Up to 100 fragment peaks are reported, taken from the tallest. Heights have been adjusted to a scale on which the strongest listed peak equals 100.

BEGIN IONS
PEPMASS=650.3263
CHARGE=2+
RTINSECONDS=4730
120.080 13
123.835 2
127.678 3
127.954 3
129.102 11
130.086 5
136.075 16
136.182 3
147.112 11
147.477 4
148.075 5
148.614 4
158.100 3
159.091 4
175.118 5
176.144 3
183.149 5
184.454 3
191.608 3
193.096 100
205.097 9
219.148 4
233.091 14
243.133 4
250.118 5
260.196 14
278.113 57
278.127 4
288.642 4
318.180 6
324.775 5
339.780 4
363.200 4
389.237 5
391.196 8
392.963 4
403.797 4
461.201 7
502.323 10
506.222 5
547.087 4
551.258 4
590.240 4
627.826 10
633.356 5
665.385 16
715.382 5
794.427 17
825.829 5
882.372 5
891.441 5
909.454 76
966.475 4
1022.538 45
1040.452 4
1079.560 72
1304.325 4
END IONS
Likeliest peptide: [Carbamidomethyl]-YGIDEYLELK - likely
Peak labels: 147.11 -> y1, 260.20 -> y2, 389.24 -> y3, 502.32 -> y4, 665.39 -> y5, 794.43 -> y6, 909.45 -> y7, 1022.54 -> y8, 1079.56 -> y9, 278.11 -> b2, 391.20 -> b3, 506.22 -> b4, 1040.45 -> b8, 129.10 -> y1-H2O, 130.09 -> y1-NH3, 891.44 -> y7-H2O, 193.10 -> a1, 250.12 -> a2, 363.20 -> a3, 243.13 -> int. LE, 136.08 -> imm(Y)

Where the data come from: Sampled organism(s): Homo sapiens. Enzyme used for proteolysis: trypsin. Recorded with HCD fragmentation (instrument: Orbitrap Fusion Lumos).